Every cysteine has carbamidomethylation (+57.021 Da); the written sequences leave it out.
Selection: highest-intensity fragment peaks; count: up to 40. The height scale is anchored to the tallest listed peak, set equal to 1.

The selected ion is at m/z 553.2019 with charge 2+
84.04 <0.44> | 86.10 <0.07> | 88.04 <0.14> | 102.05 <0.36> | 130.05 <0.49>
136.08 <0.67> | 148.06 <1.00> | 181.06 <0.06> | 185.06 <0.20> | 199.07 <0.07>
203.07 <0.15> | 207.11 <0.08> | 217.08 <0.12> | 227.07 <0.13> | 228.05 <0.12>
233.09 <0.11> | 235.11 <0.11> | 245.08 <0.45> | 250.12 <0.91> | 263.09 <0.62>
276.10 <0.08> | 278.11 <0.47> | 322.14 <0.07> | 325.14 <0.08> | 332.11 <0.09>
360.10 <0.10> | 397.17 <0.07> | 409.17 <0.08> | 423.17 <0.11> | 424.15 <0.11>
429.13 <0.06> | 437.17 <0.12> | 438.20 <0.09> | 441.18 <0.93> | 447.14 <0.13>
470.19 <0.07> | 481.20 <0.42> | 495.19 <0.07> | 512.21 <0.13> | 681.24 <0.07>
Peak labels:
ion	m/z
y1	148.06
b3	441.18
a2	250.12
imm Y	136.08
y2	263.09
y1-H2O	130.05
b2	278.11
y2-H2O	245.08
imm E-H2O	84.04
imm E	102.05
internal SD-H2O	185.06
internal SD	203.07
imm D	88.04
internal SDED	447.14
b4	512.21
internal YASD	437.17
internal YA	235.11
b3-H2O	423.17
b3-NH3	424.15
internal DED	360.10
internal SDE	332.11
internal YA-CO	207.11
internal YAS	322.14
b4-NH3	495.19
Leading candidate: NYYASDEDE [confident]
Elemental formula: C46H60N10O22
Calculated mass: 1104.3884 Da
Error: +0.8 ppm
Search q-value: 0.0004
From protein: Uncharacterized protein (KIW84_061211, A0A9D5A426)
Residues: 289-297
Neutral mass: 1104.389 Da
Order not shown by the fragments: N1-Y2, S5-E7

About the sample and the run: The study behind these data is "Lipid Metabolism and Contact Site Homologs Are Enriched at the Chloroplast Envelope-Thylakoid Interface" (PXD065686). Sampled organism(s): Lathyrus oleraceus. Proteolysis was carried out with trypsin. Recorded on Orbitrap Eclipse.